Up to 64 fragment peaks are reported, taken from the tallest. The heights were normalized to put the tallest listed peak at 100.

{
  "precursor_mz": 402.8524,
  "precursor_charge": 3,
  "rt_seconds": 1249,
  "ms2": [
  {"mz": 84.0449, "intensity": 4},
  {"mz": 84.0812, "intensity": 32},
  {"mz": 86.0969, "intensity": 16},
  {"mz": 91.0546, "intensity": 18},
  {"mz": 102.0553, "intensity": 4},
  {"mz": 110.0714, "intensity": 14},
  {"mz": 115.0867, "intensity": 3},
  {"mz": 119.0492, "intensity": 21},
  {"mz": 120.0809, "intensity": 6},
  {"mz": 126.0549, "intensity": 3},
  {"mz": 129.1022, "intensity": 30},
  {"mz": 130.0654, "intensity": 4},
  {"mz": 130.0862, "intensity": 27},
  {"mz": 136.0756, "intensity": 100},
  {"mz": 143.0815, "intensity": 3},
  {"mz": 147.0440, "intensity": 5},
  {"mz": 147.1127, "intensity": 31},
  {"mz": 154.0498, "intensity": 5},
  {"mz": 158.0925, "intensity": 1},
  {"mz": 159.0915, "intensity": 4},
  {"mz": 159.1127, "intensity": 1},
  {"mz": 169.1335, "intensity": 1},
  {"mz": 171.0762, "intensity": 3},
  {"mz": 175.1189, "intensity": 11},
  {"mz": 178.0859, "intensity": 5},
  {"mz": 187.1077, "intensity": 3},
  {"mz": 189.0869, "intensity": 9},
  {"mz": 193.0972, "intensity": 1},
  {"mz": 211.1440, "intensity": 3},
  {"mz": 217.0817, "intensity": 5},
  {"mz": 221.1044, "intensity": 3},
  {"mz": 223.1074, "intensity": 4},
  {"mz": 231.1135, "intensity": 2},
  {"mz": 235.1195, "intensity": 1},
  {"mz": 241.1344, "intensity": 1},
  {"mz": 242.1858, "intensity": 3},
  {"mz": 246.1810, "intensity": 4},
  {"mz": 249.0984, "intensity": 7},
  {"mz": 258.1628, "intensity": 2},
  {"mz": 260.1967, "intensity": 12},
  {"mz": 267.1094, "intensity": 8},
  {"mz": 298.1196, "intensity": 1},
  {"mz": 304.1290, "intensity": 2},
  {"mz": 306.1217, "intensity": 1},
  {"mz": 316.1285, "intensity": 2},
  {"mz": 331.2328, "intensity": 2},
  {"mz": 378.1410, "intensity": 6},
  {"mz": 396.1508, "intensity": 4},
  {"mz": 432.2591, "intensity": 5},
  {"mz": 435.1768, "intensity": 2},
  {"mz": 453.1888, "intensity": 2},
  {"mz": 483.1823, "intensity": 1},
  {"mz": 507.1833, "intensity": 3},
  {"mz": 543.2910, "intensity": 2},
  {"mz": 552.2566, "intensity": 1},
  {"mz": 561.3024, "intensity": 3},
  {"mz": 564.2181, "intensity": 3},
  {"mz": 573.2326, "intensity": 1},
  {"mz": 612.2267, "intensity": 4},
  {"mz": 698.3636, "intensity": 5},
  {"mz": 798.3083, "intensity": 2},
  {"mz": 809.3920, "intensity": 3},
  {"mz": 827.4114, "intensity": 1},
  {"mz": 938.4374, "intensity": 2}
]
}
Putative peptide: YSEEHEWVK - confident
Modified residues: none
Calculated mass: 1205.5353 Da
Precursor error: +0.1 ppm
Intensity explained: 68%
Cleavages seen: 6 of 8
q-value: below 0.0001
From protein: Glycine cleavage system H protein (gcvH, A0A0B6AUN4)
Organism: Priestia megaterium
Neutral mass: 1205.535 Da
Fragment ions: imm. E-H2O at 84.0449; imm. K-NH3 at 84.0812; imm. E at 102.0553; imm. H at 110.0714; y_1-H2O at 129.1022; y_1-NH3 at 130.0862; imm. Y at 136.0756; y_1 at 147.1127; imm. W at 159.0915; int(SE-CO) at 189.0869; int(SE) at 217.0817; a_2 at 223.1074; y_2 at 246.1810; int(EH-H2O) at 249.0984; int(EH) at 267.1094; int(EW-H2O) at 298.1196; int(EW) at 316.1285; int(EEH-H2O) at 378.1410; int(EEH) at 396.1508; y_3 at 432.2591; int(HEW-H2O) at 435.1768; int(HEW) at 453.1888; int(SEEH) at 483.1823; y_4-H2O at 543.2910; int(HEWV) at 552.2566; y_4 at 561.3024; y_5 at 698.3636; y_6-H2O at 809.3920; y_6 at 827.4114; y_7-H2O at 938.4374

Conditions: Taxonomy: Priestia megaterium NBRC 15308 = ATCC 14581. The sample: strain: NBRC 15308 (ATCC 14581). Protease used: trypsin. Mass spectrometer: Q Exactive.